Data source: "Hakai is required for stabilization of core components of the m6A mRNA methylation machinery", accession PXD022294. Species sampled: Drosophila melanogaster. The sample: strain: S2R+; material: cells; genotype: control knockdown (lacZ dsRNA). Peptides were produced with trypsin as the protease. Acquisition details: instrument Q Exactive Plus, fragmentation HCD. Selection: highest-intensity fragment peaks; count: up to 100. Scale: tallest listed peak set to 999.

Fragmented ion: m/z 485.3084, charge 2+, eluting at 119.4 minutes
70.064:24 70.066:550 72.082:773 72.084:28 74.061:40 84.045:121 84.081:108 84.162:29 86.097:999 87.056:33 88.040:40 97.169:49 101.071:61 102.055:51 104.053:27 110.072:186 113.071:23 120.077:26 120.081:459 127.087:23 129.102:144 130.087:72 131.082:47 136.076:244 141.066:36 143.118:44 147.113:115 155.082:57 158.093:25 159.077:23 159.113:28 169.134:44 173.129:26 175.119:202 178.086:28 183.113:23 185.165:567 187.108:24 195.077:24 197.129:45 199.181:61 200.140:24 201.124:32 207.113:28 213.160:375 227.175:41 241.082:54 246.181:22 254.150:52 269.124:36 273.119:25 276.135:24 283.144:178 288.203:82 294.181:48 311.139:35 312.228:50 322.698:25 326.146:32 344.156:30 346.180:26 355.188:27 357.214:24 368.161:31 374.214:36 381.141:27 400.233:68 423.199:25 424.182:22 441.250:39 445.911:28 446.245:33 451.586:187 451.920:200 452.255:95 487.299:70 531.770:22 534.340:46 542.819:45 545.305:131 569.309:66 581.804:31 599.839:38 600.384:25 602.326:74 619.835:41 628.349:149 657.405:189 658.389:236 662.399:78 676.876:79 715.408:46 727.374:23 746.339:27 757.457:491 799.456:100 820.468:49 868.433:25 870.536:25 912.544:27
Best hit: VIVLQEIR, probability 99%
Mods: none
Formula: C44H80N12O12
Theoretical neutral mass: 968.6019 Da
Intensity explained: 43%
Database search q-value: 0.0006
Ions assigned: immonium V (72.08), immonium E-H2O (84.05), immonium L/I (86.10), immonium Q (101.07), immonium E (102.06), y1-NH3+ (158.09), y1+ (175.12), a2+ (185.17), b2+ (213.16), y2+ (288.20), b3+ (312.23), y4+ (545.31), y5+ (658.39), y6+ (757.46), y7+ (870.54)
Likely interfering peptide: VPGNTAIHQFLVR (3+, m/z 484.61): b2+ (197.13), b3+ (254.15), y4+ (534.34), y5+ (662.40), y6+ (799.46), y7+ (912.54)